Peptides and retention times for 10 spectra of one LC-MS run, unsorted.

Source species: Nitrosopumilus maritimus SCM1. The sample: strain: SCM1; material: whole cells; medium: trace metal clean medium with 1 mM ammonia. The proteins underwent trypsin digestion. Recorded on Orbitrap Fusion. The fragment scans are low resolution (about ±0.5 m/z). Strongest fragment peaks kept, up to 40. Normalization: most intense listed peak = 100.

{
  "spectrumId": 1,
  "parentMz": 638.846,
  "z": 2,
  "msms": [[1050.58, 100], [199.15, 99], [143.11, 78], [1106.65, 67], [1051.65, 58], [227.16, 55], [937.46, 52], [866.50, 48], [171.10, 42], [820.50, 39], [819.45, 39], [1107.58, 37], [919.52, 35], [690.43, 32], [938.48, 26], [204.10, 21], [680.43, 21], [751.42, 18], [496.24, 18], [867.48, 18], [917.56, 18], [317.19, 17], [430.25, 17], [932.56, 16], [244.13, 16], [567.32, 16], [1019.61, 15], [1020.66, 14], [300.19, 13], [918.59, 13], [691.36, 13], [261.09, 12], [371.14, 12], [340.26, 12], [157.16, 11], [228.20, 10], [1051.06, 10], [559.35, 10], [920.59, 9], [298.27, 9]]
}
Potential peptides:
* AVSSLEMELLGK [99%]
Matched peaks: 204.10 = y(2) | 317.19 = y(3) | 559.35 = y(5) | 690.43 = y(6) | 819.45 = y(7) | 932.56 = y(8) | 1019.61 = y(9) | 1106.65 = y(10) | 171.10 = b(2) | 300.19 = y(3)-NH3 | 143.11 = a(2) | 430.25 = y(4) or a(5) | 691.36 = y(6)+i | 1107.58 = y(10)+i
tR = 35.4 min

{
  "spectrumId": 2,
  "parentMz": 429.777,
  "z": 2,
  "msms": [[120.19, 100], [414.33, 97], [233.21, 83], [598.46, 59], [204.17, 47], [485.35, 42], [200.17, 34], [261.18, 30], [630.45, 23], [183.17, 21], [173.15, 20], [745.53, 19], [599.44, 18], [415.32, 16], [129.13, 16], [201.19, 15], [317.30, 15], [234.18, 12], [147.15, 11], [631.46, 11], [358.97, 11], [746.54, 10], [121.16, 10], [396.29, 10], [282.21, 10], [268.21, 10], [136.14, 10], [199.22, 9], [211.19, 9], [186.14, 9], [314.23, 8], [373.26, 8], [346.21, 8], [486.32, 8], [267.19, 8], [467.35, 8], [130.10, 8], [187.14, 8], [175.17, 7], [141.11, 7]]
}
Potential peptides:
* LFLAPIGK [99%]
Matched peaks: 147.15 = y(1) | 204.17 = y(2) | 317.30 = y(3) | 414.33 = y(4) | 485.35 = y(5) | 598.46 = y(6) | 745.53 = y(7) | 373.26 = y(7)^2 | 261.18 = b(2) | 129.13 = y(1)-H2O | 186.14 = y(2)-H2O | 396.29 = y(4)-H2O | 467.35 = y(5)-H2O | 233.21 = a(2) | 346.21 = a(3) | 120.19 = immonium F | 415.32 = y(4)+i | 486.32 = y(5)+i | 599.44 = y(6)+i | 746.54 = y(7)+i
tR = 28.3 min

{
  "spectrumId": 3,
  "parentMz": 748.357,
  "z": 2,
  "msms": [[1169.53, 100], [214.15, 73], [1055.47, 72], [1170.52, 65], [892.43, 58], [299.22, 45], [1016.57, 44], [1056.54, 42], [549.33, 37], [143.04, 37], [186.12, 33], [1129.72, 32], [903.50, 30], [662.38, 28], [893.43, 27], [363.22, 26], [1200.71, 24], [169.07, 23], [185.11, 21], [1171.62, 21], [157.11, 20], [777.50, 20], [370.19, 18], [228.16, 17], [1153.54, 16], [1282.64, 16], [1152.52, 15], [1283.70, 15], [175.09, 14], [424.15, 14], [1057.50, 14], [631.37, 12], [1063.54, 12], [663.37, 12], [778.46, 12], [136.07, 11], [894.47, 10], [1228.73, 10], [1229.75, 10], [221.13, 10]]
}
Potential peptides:
* AAALNYDDIWGMR [99%]
Matched peaks: 175.09 = y(1) | 363.22 = y(3) | 549.33 = y(4) | 662.38 = y(5) | 777.50 = y(6) | 892.43 = y(7) | 1055.47 = y(8) | 1169.53 = y(9) | 1282.64 = y(10) | 143.04 = b(2) | 214.15 = b(3) | 157.11 = y(1)-H2O | 1152.52 = y(9)-NH3 | 424.15 = b(5)-NH3 | 186.12 = a(3) | 299.22 = a(4) | 136.07 = immonium Y | 663.37 = y(5)+i | 778.46 = y(6)+i | 893.43 = y(7)+i | 1056.54 = y(8)+i | 1170.52 = y(9)+i | 1283.70 = y(10)+i
tR = 38.5 min

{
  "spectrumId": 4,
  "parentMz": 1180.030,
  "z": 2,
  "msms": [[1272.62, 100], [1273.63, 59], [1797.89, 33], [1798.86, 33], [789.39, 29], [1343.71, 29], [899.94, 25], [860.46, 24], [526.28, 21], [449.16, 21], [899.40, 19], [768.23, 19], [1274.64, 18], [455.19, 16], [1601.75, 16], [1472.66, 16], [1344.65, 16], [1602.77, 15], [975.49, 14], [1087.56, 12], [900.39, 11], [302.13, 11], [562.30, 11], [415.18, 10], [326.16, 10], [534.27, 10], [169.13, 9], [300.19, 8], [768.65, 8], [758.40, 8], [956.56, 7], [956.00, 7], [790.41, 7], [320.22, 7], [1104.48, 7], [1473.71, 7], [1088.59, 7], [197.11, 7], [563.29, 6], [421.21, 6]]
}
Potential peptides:
* FDGELPVEEAPAEDAPESAEEK [99%]
Matched peaks: 563.29 = y(5) | 789.39 = y(7) | 860.46 = y(8) | 975.49 = y(9) | 1104.48 = y(10) | 1272.62 = y(12) | 1343.71 = y(13) | 1472.66 = y(14) | 1601.75 = y(15) | 1797.89 = y(17) | 899.40 = y(17)^2 | 956.00 = y(18)^2 | 320.22 = b(3) | 449.16 = b(4) | 562.30 = b(5) | 758.40 = b(7) | 1087.56 = b(10) | 302.13 = b(3)-H2O | 421.21 = a(4) | 534.27 = a(5) | 790.41 = y(7)+i | 1088.59 = b(10)+i | 1273.63 = y(12)+i | 1344.65 = y(13)+i | 1473.71 = y(14)+i | 1602.77 = y(15)+i | 1798.86 = y(17)+i
tR = 24.5 min

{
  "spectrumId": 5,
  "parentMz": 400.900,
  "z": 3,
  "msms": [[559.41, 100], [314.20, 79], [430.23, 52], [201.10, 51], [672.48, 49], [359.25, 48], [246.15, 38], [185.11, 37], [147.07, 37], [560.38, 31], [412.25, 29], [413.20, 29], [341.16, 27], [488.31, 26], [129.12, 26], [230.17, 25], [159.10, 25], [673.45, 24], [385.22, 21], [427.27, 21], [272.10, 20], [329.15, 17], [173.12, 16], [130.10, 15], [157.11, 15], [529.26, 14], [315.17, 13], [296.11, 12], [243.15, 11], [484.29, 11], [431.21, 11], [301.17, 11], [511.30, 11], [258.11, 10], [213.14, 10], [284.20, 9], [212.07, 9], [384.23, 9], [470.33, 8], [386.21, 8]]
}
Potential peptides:
* TGAEAVLAELVK [99%]
Matched peaks: 147.07 = y(1) | 246.15 = y(2) | 359.25 = y(3) | 488.31 = y(4) | 559.41 = y(5) | 672.48 = y(6) | 159.10 = b(2) | 230.17 = b(3) | 430.23 = b(5) | 529.26 = b(6) | 129.12 = y(1)-H2O | 470.33 = y(4)-H2O | 341.16 = b(4)-H2O | 412.25 = b(5)-H2O | 511.30 = b(6)-H2O | 431.21 = b(5)+i | 560.38 = y(5)+i | 673.45 = y(6)+i
tR = 39.4 min

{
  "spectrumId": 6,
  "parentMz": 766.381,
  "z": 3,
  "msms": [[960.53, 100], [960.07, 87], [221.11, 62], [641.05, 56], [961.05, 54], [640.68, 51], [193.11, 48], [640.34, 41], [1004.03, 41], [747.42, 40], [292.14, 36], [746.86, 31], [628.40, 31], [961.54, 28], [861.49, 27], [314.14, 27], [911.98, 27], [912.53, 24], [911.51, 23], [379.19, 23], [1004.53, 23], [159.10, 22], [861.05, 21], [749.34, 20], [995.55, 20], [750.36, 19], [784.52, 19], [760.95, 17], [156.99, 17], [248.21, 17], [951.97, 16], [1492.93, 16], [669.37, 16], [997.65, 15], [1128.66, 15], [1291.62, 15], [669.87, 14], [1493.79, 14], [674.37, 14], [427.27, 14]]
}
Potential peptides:
* GYASPTDISNYMNVRPPSVTK [99%]
Matched peaks: 248.21 = y(2) | 628.40 = y(6) | 784.52 = y(7) | 997.65 = y(9) | 1128.66 = y(10) | 1291.62 = y(11) | 1492.93 = y(13) | 746.86 = y(13)^2 | 861.05 = y(15)^2 | 911.51 = y(16)^2 | 960.07 = y(17)^2 | 640.68 = y(17)^3 | 669.37 = y(18)^3 | 221.11 = b(2) | 292.14 = b(3) | 379.19 = b(4) | 674.37 = b(7)-H2O | 193.11 = a(2) | 1493.79 = y(13)+i
tR = 30.8 min

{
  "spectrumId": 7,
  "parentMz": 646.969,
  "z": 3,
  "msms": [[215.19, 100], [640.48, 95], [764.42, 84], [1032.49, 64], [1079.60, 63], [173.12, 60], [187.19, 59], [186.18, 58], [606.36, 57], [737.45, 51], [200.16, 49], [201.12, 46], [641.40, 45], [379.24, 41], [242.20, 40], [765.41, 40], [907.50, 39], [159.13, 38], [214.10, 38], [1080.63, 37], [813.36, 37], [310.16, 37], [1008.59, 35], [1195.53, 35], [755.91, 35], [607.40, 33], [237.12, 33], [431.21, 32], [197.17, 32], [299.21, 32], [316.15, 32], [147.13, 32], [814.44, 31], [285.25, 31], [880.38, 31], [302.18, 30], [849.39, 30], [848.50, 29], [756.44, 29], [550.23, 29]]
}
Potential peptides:
* LTVDWEYNEDQHVYK [99%]
Matched peaks: 147.13 = y(1) | 310.16 = y(2) | 1032.49 = y(8) | 1195.53 = y(9) | 755.91 = y(11)^2 | 813.36 = y(12)^2 | 215.19 = b(2) | 907.50 = b(7) | 197.17 = b(2)-H2O | 187.19 = a(2) | 159.13 = immonium W
tR = 32.5 min

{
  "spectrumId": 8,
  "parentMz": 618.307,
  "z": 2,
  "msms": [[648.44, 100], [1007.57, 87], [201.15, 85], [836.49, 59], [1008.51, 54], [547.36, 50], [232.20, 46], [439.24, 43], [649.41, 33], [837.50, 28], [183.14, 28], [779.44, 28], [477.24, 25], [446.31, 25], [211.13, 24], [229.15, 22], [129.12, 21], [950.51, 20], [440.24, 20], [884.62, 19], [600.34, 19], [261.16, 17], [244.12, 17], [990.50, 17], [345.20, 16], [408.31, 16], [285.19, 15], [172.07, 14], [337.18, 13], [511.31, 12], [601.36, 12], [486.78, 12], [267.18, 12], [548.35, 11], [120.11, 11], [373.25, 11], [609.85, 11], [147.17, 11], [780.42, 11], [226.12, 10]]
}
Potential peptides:
* EVGNGMTTTIGR [99%]
Matched peaks: 232.20 = y(2) | 345.20 = y(3) | 446.31 = y(4) | 547.36 = y(5) | 648.44 = y(6) | 779.44 = y(7) | 836.49 = y(8) | 950.51 = y(9) | 1007.57 = y(10) | 229.15 = b(2) | 990.50 = y(10)-NH3 | 211.13 = b(2)-H2O | 439.24 = b(5)-H2O | 201.15 = a(2) | 548.35 = y(5)+i | 649.41 = y(6)+i | 780.42 = y(7)+i | 837.50 = y(8)+i | 1008.51 = y(10)+i
tR = 11.9 min

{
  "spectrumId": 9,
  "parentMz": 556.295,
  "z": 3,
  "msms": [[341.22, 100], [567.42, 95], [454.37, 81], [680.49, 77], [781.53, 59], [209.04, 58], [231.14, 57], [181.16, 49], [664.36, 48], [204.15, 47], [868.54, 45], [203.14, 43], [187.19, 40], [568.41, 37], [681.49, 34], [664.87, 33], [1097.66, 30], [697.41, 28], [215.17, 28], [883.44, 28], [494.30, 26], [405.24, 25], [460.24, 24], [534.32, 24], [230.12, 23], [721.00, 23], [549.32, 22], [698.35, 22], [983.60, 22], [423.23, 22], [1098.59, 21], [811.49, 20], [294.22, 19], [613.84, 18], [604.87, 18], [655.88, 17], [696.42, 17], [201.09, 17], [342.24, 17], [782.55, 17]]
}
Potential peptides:
* EPITENDSTIIIHGK [99%]
Matched peaks: 204.15 = y(2) | 341.22 = y(3) | 454.37 = y(4) | 567.42 = y(5) | 680.49 = y(6) | 781.53 = y(7) | 868.54 = y(8) | 983.60 = y(9) | 1097.66 = y(10) | 613.84 = y(11)^2 | 721.00 = y(13)^2 | 494.30 = b(9)^2 | 604.87 = y(11)-H2O^2 | 423.23 = b(4)-H2O | 549.32 = y(10)^2 or y(5)-H2O | 568.41 = y(5)+i | 681.49 = y(6)+i | 782.55 = y(7)+i | 1098.59 = y(10)+i
tR = 17.5 min

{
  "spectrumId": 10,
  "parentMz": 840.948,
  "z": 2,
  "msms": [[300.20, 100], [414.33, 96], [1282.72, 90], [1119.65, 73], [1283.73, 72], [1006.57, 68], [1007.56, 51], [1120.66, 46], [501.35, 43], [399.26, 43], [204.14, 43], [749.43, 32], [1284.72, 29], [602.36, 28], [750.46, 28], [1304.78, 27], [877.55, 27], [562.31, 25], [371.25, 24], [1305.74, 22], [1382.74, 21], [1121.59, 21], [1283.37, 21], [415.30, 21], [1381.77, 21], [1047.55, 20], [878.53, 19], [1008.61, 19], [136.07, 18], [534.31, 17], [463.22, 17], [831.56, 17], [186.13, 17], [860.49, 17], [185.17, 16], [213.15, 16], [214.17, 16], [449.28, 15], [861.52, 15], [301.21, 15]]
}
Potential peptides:
* ADIVYLEQFTSPIGK [99%]
Matched peaks: 204.14 = y(2) | 414.33 = y(4) | 501.35 = y(5) | 602.36 = y(6) | 749.43 = y(7) | 877.55 = y(8) | 1006.57 = y(9) | 1119.65 = y(10) | 1282.72 = y(11) | 1381.77 = y(12) | 300.20 = b(3) | 399.26 = b(4) | 562.31 = b(5) | 186.13 = y(2)-H2O | 860.49 = y(8)-NH3 | 371.25 = a(4) | 534.31 = a(5) | 136.07 = immonium Y | 415.30 = y(4)+i | 878.53 = y(8)+i | 1007.56 = y(9)+i | 1120.66 = y(10)+i | 1382.74 = y(12)+i
tR = 41.0 min